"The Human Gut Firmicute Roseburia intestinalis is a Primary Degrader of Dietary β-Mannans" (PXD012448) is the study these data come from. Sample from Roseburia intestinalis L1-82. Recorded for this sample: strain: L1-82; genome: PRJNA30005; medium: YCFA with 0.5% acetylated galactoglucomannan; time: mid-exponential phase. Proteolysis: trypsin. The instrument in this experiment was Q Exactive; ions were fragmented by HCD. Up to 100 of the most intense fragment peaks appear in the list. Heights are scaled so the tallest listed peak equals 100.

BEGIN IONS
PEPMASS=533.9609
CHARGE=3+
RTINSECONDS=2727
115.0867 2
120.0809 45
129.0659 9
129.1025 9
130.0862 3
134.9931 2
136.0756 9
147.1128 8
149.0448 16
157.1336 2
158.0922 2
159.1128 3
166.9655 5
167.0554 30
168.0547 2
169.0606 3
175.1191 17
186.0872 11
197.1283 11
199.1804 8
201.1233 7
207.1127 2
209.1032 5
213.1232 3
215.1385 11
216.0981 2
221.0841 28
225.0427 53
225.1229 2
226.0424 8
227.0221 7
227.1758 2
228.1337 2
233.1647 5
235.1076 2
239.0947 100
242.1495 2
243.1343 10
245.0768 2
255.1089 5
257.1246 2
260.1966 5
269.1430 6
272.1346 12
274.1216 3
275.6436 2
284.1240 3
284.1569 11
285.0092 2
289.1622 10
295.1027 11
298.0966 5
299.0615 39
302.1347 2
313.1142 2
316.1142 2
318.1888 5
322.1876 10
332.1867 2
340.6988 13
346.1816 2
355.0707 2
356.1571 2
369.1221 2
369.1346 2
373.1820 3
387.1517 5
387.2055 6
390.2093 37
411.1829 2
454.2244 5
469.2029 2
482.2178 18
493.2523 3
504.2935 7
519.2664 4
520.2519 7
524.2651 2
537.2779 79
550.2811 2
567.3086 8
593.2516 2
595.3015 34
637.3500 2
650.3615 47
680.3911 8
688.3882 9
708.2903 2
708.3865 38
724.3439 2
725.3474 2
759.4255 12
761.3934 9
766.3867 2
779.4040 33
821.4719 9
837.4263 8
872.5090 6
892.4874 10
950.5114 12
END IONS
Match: IAHC(cam)LLLEIFTNR (0.99)
Chemical formula: C72H118N20O19S
Calculated monoisotopic mass: 1598.8603 Da
Share of listed intensity explained: 50%
Cleavages seen: 10 of 12
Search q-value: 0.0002
Protein: Acetylglutamate kinase (argB, C7GEI0)
Residues: 270-282
Precursor neutral mass: 1598.861 Da
Stretches of unproven order: I1-H3
Assigned peaks:
175.12 → y1
289.16 → y2
390.21 → y3
537.28 → y4
269.14 → y4^2
650.36 → y5
779.40 → y6
892.49 → y7
322.19 → b3
482.22 → b4
595.30 → b5
708.39 → b6
821.47 → b7
950.51 → b8
158.09 → y1-17
272.13 → y2-17
373.18 → y3-17
519.27 → y4-18
520.25 → y4-17
761.39 → y6-18
157.13 → a2
454.22 → a4
567.31 → a5
680.39 → a6
199.18 → internal LL-28
209.10 → internal AH
215.14 → internal LE-28
216.10 → internal TN
225.12 → internal LE-18
227.18 → internal LL
243.13 → internal LE
274.12 → internal C(cam)L
298.10 → internal HC(cam)
369.13 → internal AHC(cam)
387.21 → internal C(cam)LL
411.18 → internal HC(cam)L
524.27 → internal HC(cam)LL
120.08 → Imm-F